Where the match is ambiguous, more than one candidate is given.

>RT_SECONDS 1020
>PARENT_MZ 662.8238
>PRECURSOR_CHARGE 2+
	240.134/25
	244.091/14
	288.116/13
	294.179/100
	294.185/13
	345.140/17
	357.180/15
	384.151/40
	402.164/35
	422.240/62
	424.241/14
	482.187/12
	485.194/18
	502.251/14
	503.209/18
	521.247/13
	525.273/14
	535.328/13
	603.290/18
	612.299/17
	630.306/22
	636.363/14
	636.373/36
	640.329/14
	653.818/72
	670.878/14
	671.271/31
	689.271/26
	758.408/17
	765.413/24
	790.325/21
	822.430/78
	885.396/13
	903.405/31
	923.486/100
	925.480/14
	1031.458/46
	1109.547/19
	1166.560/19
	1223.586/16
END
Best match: TGGGETGETLQKF (prob. 99%)
Modified residues: none; Elemental formula: C56H89N15O22; Mass error: +1.8 ppm; Explained intensity: 79%; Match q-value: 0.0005; Source protein: Periostin (Postn, Q62009); Location: 769-781; Observed mass: 1323.633 Da
Marked peaks:
294.179 y2
422.240 y3
535.328 y4
636.373 y5
765.413 y6
822.430 y7
923.486 y8
1109.547 y10
1166.560 y11
1223.586 y12
612.299 y12²⁺
402.164 b5
503.209 b6
689.271 b8
790.325 b9
903.405 b10
1031.458 b11
603.290 y12-H2O²⁺
384.151 b5-H2O
485.194 b6-H2O
671.271 b8-H2O
885.396 b10-H2O
653.818 precursor-H2O²⁺
244.091 GGE internal
345.140 GGET internal

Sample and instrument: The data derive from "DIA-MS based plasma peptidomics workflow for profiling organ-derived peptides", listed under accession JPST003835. The sample was taken from Mus musculus. Recorded for this sample: material: plasma; extract: endogenous peptide extract. Digestion enzyme: none used. The mass spectrometer was timsTOF HT.